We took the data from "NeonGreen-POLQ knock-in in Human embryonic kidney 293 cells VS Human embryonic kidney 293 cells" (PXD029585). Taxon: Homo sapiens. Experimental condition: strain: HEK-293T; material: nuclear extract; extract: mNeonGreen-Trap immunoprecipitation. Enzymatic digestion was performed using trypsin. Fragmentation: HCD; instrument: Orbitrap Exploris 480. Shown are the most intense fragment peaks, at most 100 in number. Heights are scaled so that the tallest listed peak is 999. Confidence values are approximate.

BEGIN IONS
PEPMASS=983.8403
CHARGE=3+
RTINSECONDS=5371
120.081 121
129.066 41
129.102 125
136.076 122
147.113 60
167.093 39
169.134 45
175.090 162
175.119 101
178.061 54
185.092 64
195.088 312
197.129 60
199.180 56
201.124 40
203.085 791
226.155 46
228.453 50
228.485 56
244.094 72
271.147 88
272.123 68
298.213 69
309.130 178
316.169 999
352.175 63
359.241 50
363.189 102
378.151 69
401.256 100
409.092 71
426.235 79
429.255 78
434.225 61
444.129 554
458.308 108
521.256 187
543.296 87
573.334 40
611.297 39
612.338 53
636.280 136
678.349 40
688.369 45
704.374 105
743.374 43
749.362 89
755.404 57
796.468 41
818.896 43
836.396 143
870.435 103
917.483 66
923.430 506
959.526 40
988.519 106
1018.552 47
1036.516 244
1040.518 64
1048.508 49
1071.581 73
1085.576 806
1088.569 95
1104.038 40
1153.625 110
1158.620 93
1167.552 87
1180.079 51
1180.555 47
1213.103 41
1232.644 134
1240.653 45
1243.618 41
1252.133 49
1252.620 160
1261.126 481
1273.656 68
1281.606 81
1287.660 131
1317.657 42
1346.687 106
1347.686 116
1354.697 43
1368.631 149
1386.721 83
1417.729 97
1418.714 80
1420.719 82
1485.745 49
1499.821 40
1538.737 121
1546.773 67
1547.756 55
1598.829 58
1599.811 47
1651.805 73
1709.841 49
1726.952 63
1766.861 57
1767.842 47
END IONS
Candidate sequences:
  MALLPSLQSNKDLGLSNMISSLDSASEK	high, 90%
Modifications: none; Elemental formula: C124H213N33O45S2; Calculated mass: 2948.4835 Da; Mass error: +5.3 ppm; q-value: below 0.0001; Neutral mass: 2948.499 Da
Ions assigned: 147.113 -> y1, 363.189 -> y3, 434.225 -> y4, 521.256 -> y5, 636.280 -> y6, 749.362 -> y7, 836.396 -> y8, 923.430 -> y9, 1036.516 -> y10, 1167.552 -> y11, 1281.606 -> y12, 1368.631 -> y13, 1538.737 -> y15, 1651.805 -> y16, 1766.861 -> y17, 1048.508 -> y20++, 1261.126 -> y24++, 1317.657 -> y25++, 203.085 -> b2, 316.169 -> b3, 429.255 -> b4, 129.102 -> y1-H2O, 1104.038 -> y21-NH3++, 1252.133 -> y24-H2O++, 1252.620 -> y24-NH3++, 175.090 -> a2, 401.256 -> a4, 185.092 -> internal PS, 201.124 -> internal SL, 298.213 -> internal ALL, 426.235 -> internal PSLQ